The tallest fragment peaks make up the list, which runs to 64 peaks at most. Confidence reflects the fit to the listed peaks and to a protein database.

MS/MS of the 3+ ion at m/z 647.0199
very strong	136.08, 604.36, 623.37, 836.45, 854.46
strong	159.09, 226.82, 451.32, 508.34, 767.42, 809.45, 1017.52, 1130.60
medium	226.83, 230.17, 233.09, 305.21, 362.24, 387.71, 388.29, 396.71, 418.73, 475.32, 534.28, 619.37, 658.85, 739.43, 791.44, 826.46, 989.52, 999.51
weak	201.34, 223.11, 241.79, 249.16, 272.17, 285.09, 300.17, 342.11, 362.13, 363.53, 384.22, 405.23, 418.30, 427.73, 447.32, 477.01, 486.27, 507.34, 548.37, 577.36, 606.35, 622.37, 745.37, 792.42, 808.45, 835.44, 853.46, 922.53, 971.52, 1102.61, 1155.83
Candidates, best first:
  (+304.21)-GLEYSYLWN(+0.98)GK(+304.21) (99%)
Modified residues: a TMTpro tag on the N-terminus, deamidation on N9 and a TMTpro tag on K11 | Formula: C79[13C]14H137N15[15N]4O25 | Calculated monoisotopic mass: 1938.0384 Da | Intensity explained: 80% | Bonds covered: 10 of 10 | Species: Bdellovibrio bacteriovorus | Measured neutral mass: 1938.038 Da
Fragment matches:
y3	623.37
b5-H2O	836.45
b5	854.46
b3	604.36
Imm-Y	136.08
Imm-W	159.09
b6	1017.52
y2	508.34
y4	809.45
b4	767.42
y1	451.32
b7	1130.60
b2	475.32
b6-H2O	999.51
a6	989.52
y4-NH3++	396.71
y4-H2O	791.44
whole tag	305.21
b1	362.24
a5	826.46
a4	739.43
y4++	405.23
y4-NH3	792.42
int LW-CO	272.17
a7	1102.61
a2	447.32
y5	922.53
int LW	300.17

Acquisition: The proteins underwent trypsin digestion. The instrument in this experiment was Orbitrap Fusion Lumos.